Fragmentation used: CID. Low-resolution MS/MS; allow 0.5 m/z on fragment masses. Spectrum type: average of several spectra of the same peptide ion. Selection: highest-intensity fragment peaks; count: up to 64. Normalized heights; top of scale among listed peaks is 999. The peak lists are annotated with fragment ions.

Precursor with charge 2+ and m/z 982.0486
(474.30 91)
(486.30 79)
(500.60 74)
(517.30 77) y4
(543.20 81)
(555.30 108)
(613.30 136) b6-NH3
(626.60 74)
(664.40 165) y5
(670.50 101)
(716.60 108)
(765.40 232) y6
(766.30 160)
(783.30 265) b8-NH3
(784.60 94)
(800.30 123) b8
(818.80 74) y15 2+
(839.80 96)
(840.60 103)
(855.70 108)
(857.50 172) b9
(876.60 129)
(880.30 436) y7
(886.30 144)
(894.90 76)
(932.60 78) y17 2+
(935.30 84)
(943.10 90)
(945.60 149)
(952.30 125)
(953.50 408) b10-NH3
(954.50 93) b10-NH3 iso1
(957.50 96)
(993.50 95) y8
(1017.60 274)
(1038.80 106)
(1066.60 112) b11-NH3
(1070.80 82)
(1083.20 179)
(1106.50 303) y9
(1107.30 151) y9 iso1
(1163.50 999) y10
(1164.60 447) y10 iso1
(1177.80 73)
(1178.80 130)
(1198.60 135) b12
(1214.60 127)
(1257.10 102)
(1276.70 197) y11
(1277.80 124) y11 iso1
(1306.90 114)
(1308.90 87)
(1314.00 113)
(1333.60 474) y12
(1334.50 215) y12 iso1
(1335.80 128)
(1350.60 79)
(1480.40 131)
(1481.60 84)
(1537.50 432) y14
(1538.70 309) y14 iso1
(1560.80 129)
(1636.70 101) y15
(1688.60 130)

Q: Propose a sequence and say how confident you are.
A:
* VLNVGFGLGIIDTFLQEK | almost certain

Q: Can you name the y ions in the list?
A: y4, y5, y6, y7, y8, y9, y10, y11, y12, y14, y15 and y17.